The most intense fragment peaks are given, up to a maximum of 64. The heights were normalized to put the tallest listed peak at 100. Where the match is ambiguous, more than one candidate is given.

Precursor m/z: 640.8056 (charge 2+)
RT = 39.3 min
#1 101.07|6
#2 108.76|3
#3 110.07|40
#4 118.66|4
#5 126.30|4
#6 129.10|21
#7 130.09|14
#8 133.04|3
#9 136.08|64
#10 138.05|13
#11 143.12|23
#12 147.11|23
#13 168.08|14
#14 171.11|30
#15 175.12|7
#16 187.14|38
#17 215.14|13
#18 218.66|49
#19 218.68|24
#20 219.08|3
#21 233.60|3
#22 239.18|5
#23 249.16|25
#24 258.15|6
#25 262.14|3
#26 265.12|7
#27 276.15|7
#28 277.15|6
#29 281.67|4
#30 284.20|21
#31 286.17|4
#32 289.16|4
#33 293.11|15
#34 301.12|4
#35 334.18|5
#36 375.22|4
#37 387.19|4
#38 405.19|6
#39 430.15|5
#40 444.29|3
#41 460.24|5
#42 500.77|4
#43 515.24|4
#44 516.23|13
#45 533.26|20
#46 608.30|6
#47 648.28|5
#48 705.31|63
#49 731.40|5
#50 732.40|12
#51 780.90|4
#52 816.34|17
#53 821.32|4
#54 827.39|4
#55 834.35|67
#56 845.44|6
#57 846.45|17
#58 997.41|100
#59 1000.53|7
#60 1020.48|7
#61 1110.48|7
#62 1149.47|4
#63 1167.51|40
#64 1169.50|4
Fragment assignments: 101.07 Imm-Q, 129.10 y_1-18, 130.09 y_1-17, 136.08 Imm-Y, 143.12 a_2, 147.11 y_1, 171.11 b_2, 249.16 int IY-28, 258.15 y_2-18, 265.12 int YE-28, 276.15 y_2, 277.15 int IY, 284.20 b_3, 293.11 int YE, 334.18 int GIY, 387.19 y_3-18, 405.19 y_3, 430.15 int EGDQ, 515.24 y_4-18, 516.23 y_4-17, 533.26 y_4, 648.28 y_5, 705.31 y_6, 816.34 y_7-18, 834.35 y_7, 997.41 y_8, 1110.48 y_9, 1167.51 y_10
Candidates:
- IGIYEGDQEEK 0.99
PTMs: none
Formula: C55H85N13O22
Precursor mass error: +2.7 ppm
Explained intensity: 65%
Cleavages seen: 10 of 10
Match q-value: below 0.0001

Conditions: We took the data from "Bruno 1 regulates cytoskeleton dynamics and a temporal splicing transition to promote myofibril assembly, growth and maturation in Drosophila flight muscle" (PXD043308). Source organism: Drosophila melanogaster. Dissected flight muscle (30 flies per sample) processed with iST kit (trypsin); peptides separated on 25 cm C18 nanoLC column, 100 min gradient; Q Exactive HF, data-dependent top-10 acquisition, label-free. Conditions of this sample: material: flight muscle. The protease used was trypsin. Instrument and fragmentation method: Q Exactive HF, HCD.